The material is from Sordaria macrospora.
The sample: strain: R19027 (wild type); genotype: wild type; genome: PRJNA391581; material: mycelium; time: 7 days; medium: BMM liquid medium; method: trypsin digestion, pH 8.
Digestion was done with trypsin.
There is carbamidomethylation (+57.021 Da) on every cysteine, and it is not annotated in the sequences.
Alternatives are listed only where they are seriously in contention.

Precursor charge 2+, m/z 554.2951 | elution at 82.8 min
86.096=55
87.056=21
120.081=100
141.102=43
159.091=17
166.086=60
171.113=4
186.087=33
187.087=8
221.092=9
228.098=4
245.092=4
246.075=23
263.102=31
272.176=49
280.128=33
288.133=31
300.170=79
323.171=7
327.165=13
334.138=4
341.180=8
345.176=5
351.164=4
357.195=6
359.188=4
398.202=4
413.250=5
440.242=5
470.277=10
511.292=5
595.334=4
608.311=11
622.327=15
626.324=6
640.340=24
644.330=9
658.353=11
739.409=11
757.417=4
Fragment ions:
y1 +F 166.09
y2 +N 280.13
y3 +A 351.16
b2 +IW 300.17
b3 +I 413.25
b4 +G 470.28
b6 +ST 658.35
b7 +V 757.42
y2-NH3 263.10
y3-NH3 334.14
b6-H2O 640.34
b7-H2O 739.41
a2 272.18
int. IG 171.11
int. AN 186.09
int. GSTV 345.18
imm(L/I) 86.10
imm(N) 87.06
imm(F) 120.08
imm(W) 159.09
Possible peptides:
- IWIGSTVANF 99%
Mods: none | Elemental formula: C53H78N12O14 | Calculated monoisotopic mass: 1106.5760 Da | Mass error: -0.4 ppm | Share of listed intensity explained: 72% | Bonds covered: 7 of 9 | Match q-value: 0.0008 | Taxon: Sordaria macrospora | Measured neutral mass: 1106.576 Da | Stretches of unproven order: I1-W2, S5-T6